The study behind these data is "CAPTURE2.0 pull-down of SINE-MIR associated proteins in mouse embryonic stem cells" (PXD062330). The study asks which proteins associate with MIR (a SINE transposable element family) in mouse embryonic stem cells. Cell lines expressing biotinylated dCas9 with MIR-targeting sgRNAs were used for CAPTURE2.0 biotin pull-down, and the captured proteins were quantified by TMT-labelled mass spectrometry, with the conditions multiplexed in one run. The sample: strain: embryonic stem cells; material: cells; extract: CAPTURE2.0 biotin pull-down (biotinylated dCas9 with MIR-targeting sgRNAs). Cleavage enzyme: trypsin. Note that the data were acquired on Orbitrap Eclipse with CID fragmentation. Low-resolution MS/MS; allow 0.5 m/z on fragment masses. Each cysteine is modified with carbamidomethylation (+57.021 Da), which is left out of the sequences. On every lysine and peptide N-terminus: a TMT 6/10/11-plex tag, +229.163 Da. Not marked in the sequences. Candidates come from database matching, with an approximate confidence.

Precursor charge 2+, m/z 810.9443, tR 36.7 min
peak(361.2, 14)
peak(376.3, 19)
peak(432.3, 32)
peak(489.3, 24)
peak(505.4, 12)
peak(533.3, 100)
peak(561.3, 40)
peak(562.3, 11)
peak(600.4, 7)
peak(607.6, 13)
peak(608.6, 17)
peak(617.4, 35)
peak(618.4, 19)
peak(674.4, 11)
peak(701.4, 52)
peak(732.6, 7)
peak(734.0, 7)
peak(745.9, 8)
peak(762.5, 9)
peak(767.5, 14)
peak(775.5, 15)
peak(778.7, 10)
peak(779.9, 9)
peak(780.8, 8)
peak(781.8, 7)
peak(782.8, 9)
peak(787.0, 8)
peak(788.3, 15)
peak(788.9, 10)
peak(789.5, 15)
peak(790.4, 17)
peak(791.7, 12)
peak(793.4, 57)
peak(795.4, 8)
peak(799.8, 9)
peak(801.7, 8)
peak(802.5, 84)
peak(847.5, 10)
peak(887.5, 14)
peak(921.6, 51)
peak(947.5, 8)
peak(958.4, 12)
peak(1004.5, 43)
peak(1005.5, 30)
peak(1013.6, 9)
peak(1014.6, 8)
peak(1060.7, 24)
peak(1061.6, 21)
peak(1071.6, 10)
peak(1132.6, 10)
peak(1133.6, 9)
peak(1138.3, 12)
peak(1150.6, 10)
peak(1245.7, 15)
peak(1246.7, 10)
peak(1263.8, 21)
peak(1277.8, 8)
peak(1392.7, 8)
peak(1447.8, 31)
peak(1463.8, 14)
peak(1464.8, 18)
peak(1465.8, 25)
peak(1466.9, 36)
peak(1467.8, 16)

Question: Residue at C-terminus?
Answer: Lysine [K].

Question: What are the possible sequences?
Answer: DTDLTNDQIK (high, 99%)

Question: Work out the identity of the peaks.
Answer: y1 (376.3) | y2 (489.3) | y3 (617.4) | y4 (732.6) | y6 (947.5) | y7 (1060.7) | b3 (561.3) | b4 (674.4) | b5 (775.5) | b7 (1004.5) | b8 (1132.6) | b9 (1245.7) | y3-NH3 (600.4) | a3 (533.3) | b3 M+1 (562.3) | y3 M+1 (618.4) | b7 M+1 (1005.5) | b9 M+1 (1246.7)

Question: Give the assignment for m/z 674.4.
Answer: That's b4 at m/z 674.4, in other words the first 4 residues (DTDL), charge 1+.

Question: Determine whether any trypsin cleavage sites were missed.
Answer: No site was missed.

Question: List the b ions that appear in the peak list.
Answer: b3, b4, b5, b7, b8 and b9.

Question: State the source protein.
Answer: RNA-binding protein 12B-A (Rbm12b1, Q80YR9), residues 305 to 314 (shared; other genes: 1).